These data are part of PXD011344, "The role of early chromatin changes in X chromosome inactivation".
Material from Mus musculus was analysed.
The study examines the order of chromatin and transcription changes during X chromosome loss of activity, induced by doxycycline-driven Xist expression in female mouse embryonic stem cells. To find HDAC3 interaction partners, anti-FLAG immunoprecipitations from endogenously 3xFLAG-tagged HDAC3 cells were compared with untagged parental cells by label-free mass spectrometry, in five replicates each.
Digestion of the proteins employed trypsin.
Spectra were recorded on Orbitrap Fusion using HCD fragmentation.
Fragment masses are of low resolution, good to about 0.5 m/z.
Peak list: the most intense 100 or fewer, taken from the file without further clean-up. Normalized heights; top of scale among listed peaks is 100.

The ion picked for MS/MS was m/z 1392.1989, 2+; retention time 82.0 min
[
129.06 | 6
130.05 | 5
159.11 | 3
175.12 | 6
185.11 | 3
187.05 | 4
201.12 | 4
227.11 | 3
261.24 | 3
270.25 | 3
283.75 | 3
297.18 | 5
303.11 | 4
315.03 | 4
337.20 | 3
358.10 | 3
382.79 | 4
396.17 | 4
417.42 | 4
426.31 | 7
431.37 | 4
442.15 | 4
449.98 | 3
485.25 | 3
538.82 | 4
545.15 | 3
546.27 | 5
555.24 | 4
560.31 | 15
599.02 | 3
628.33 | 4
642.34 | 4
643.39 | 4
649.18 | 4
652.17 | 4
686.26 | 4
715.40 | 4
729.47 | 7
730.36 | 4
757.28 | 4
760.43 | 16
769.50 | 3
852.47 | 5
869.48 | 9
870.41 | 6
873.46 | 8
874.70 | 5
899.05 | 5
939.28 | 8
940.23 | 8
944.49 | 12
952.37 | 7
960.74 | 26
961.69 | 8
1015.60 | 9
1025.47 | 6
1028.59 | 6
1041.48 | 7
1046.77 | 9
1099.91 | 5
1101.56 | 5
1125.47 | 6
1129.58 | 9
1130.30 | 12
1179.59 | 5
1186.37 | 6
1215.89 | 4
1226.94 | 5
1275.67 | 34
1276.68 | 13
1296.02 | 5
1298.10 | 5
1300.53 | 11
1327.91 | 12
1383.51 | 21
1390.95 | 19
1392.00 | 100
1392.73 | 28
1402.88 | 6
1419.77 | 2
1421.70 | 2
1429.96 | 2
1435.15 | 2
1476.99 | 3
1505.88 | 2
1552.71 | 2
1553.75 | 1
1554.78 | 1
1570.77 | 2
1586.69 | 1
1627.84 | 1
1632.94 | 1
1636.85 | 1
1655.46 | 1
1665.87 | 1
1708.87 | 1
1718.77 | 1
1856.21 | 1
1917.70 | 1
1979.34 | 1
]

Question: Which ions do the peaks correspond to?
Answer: 1275.67 y11, 1383.51 parent-H2O++, 760.43 y6, 560.31 y4, 1276.68 y11 13C, 1327.91 y24++, 944.49 y8, 1015.60 y9, 873.46 y7, 175.12 y1, 1101.56 b11-NH3, 297.18 b3-H2O, 642.34 b6-NH3, 315.03 b3, 431.37 y3, 303.11 y2, 545.15 b5, 1552.71 y13, 1553.75 y13 13C, 1665.87 y14

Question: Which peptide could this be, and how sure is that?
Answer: QSVTENSGTTIIYNPYAALSIEQQR (prob. 99%)

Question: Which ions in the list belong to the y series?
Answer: y1, y2, y3, y4, y6, y7, y8, y9, y11, y13, y14 and y24.

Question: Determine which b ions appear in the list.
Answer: b3 and b5.

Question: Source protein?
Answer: Probable ATP-dependent RNA helicase DHX35 (Dhx35, A2ACQ1), residues 27 to 51.